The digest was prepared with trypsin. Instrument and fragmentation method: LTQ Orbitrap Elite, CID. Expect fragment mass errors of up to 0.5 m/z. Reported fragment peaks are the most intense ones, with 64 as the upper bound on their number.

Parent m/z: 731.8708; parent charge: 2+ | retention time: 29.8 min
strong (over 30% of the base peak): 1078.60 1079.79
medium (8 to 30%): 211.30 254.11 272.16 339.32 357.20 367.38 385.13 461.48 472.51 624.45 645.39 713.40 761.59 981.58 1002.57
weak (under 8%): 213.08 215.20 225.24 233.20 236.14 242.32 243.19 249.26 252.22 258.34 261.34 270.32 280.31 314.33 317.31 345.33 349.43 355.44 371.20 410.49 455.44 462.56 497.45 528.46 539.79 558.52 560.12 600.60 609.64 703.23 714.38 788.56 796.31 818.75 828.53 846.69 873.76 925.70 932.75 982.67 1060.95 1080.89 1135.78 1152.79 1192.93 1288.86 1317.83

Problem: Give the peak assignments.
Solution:
- y4, 461.48
- y5, 624.45
- y6, 761.59
- y8, 981.58
- y9, 1078.60
- b3, 272.16
- b4, 385.13
- b6, 645.39
- b9, 1002.57
- b3-18, 254.11
- b4-18, 367.38
- a4 or y3-17, 357.20
- y9 M+1, 1079.79

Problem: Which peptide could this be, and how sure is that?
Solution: SSPLPYGHYSVQK, very high, 99%

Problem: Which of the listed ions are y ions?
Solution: y4, y5, y6, y8 and y9.